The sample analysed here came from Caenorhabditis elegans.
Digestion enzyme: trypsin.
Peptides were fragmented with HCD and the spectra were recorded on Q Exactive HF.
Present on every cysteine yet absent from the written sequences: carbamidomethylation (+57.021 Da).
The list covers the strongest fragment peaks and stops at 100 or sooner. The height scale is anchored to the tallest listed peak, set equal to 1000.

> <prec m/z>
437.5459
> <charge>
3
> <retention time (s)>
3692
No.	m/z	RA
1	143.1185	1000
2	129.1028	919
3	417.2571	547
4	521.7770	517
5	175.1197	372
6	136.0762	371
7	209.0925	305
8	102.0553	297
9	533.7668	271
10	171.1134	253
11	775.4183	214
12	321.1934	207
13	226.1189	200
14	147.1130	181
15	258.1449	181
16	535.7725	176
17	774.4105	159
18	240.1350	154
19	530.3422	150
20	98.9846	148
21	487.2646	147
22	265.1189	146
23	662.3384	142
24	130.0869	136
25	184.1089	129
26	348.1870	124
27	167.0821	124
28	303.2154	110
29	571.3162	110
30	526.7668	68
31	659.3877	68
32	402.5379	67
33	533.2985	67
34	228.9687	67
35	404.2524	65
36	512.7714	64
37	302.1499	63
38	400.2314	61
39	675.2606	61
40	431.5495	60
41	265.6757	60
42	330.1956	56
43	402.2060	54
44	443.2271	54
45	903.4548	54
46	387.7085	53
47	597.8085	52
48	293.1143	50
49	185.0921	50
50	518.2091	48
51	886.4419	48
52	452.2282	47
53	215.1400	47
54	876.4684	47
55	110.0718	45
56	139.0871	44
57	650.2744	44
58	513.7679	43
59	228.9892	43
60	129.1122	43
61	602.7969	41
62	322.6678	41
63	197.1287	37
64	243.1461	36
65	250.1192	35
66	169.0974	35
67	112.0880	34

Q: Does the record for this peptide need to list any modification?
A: Reportable modification: yes; phosphorylation on S3.

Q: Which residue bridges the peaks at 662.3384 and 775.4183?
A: Between the peaks lies a gap of 113.0799, matching leucine or isoleucine (L/I), for which the residue mass is 113.0841.

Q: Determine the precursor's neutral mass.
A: A neutral mass of 1309.616 Da follows from (m/z − 1.00728) × 3.

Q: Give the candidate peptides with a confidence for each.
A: AVS[Phospho]PTLEEKEK
Reliability: 99%

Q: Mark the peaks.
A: a2+ 143.1185, y1-H2O+ 129.1028, y9-H3PO4++ 521.7770, immonium E 102.0553, b2+ 171.1134, y6+ 775.4183, y1+ 147.1130, y2-H2O+ 258.1449, b3-H3PO4+ 240.1350, y8++ 487.2646, y5+ 662.3384, y1-NH3+ 130.0869, y10-H3PO4++ 571.3162, y4+ 533.2985, y3+ 404.2524, y7+ 876.4684, y5-H2O++ 322.6678

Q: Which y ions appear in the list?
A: y1, y3, y4, y5, y6, y7 and y8.

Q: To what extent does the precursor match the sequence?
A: Against the calculated m/z of 437.5462, the error is -0.6 ppm.